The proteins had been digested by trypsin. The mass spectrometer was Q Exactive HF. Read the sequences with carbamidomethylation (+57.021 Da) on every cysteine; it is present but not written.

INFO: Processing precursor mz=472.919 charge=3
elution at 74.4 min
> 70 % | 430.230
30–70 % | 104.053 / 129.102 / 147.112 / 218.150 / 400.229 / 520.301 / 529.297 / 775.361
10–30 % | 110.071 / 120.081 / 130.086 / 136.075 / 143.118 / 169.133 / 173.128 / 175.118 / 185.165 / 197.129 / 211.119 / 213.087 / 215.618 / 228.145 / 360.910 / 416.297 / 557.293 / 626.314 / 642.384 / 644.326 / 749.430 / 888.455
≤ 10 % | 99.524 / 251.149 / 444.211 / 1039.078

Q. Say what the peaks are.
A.
m/z 147.112: y1+
m/z 218.150: y2+
m/z 430.230: y4+
m/z 215.618: y4++
m/z 529.297: y5+
m/z 642.384: y6+
m/z 444.211: b4+
m/z 557.293: b5+
m/z 644.326: b6+
m/z 775.361: b7+
m/z 888.455: b8+
m/z 129.102: y1-H2O+
m/z 130.086: y1-NH3+
m/z 626.314: b6-H2O+
m/z 169.133: internal VP-CO
m/z 197.129: internal VP
m/z 213.087: internal PD
m/z 104.053: M immonium

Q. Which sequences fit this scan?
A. KADEISMLVPDAK, 0.99

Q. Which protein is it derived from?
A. Transcription-repair-coupling factor (mfd, A0ABN3ZH94), residues 848 to 860.

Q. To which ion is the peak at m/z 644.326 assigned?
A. At m/z 644.326: b6+, corresponding to the first 6 residues (KADEIS), charge 1+.

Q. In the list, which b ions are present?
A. b4, b5, b6, b7 and b8.